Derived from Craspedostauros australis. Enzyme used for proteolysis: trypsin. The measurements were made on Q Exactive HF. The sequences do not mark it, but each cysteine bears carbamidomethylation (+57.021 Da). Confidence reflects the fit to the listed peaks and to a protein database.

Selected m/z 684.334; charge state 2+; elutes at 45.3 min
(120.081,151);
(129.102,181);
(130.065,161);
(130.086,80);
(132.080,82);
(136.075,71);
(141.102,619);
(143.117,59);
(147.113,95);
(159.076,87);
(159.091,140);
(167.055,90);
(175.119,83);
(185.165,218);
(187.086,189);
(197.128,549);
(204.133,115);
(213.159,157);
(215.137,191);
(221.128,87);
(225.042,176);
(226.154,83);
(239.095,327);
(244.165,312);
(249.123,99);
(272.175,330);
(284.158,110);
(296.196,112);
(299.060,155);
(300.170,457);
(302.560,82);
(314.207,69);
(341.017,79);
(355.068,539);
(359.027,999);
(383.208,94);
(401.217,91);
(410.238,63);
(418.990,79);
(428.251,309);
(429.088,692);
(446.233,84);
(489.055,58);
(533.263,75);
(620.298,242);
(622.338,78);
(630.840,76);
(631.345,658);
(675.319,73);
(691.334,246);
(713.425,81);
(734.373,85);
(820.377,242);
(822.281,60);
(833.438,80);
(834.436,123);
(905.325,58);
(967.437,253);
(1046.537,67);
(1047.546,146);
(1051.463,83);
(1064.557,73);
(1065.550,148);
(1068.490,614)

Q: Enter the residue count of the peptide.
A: A total of 12 residues.

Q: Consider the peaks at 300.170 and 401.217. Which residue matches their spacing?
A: Taking the difference yields 101.047, in agreement with threonine (T), residue mass 101.048.

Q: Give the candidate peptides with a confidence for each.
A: LWTFEASSNQGK, 99%

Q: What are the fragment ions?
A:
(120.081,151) [immonium F];
(129.102,181) [y1-18];
(130.065,161) [n/a];
(130.086,80) [y1-17];
(132.080,82) [n/a];
(136.075,71) [n/a];
(141.102,619) [n/a];
(143.117,59) [n/a];
(147.113,95) [y1];
(159.076,87) [n/a];
(159.091,140) [immonium W];
(167.055,90) [n/a];
(175.119,83) [n/a];
(185.165,218) [n/a];
(187.086,189) [n/a];
(197.128,549) [n/a];
(204.133,115) [y2];
(213.159,157) [n/a];
(215.137,191) [n/a];
(221.128,87) [n/a];
(225.042,176) [n/a];
(226.154,83) [n/a];
(239.095,327) [n/a];
(244.165,312) [n/a];
(249.123,99) [n/a];
(272.175,330) [a2];
(284.158,110) [n/a];
(296.196,112) [n/a];
(299.060,155) [n/a];
(300.170,457) [b2];
(302.560,82) [n/a];
(314.207,69) [n/a];
(341.017,79) [n/a];
(355.068,539) [n/a];
(359.027,999) [n/a];
(383.208,94) [b3-18];
(401.217,91) [b3];
(410.238,63) [n/a];
(418.990,79) [n/a];
(428.251,309) [n/a];
(429.088,692) [n/a];
(446.233,84) [y4];
(489.055,58) [n/a];
(533.263,75) [y5];
(620.298,242) [y6];
(622.338,78) [n/a];
(630.840,76) [n/a];
(631.345,658) [n/a];
(675.319,73) [parent-18^2];
(691.334,246) [y7];
(713.425,81) [n/a];
(734.373,85) [n/a];
(820.377,242) [y8];
(822.281,60) [n/a];
(833.438,80) [n/a];
(834.436,123) [n/a];
(905.325,58) [n/a];
(967.437,253) [y9];
(1046.537,67) [n/a];
(1047.546,146) [n/a];
(1051.463,83) [y10-17];
(1064.557,73) [n/a];
(1065.550,148) [n/a];
(1068.490,614) [y10]

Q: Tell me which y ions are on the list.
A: y1, y2, y4, y5, y6, y7, y8, y9 and y10.

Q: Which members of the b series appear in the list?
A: b2 and b3.

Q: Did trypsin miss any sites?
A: None.